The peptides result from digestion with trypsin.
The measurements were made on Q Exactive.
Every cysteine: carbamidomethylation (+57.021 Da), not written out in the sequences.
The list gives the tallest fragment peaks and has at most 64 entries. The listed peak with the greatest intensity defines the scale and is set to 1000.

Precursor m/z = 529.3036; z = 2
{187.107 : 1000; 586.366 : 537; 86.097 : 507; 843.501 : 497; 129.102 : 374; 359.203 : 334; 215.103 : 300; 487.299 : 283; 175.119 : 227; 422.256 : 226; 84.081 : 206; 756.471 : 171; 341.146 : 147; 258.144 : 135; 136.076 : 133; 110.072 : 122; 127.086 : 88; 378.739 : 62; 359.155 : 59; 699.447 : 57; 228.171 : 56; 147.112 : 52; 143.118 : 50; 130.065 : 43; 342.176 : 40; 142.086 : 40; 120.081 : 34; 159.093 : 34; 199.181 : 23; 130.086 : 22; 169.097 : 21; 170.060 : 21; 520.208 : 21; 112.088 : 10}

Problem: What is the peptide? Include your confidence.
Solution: DVSGIVKPSR
Probability correct: 99%
Other possibilities: -

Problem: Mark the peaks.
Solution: 84.081 = imm. K-NH3, 86.097 = imm. L/I, 112.088 = imm. R-NH3, 175.119 = y1, 187.107 = a2, 215.103 = b2, 228.171 = internal-VK, 258.144 = internal-SGI, 341.146 = b4-H2O, 342.176 = y3-NH3, 359.155 = b4, 359.203 = y3, 378.739 = y7²⁺, 422.256 = y8²⁺, 487.299 = y4, 586.366 = y5, 699.447 = y6, 756.471 = y7, 843.501 = y8

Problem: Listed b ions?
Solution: b2 and b4.

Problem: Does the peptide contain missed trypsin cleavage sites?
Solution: The peptide contains none.